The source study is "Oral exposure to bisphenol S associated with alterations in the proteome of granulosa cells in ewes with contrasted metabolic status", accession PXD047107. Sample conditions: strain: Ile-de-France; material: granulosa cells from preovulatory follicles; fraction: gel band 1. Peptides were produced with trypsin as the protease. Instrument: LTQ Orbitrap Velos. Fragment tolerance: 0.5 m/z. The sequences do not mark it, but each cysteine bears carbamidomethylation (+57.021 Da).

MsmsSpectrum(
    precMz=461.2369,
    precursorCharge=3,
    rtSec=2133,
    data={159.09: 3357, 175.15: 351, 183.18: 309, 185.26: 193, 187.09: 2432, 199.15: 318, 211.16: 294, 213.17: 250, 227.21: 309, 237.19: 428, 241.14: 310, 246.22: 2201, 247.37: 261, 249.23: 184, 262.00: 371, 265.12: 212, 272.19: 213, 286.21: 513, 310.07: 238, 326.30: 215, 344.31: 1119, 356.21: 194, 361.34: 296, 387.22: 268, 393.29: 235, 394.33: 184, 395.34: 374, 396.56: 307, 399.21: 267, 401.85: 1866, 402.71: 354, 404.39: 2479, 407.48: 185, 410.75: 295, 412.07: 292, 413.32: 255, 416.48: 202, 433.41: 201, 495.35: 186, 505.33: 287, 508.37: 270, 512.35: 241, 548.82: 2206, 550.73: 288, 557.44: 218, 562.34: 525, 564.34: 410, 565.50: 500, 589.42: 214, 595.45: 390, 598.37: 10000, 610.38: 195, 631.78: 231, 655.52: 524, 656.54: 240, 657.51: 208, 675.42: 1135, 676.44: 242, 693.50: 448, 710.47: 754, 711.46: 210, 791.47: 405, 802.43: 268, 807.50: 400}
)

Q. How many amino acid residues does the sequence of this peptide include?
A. The peptide has 12 residues.

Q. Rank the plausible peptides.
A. SVVSFDEVKESR
How sure: good, 95%
Other contenders: nothing close

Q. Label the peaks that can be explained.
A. 159.09 [a2], 175.15 [y1], 187.09 [b2], 286.21 [b3], 548.82 [y9^2], 598.37 [y10^2]

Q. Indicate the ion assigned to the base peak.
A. m/z 598.37 corresponds to y10^2, i.e. the last 10 residues (VSFDEVKESR), charge 2+.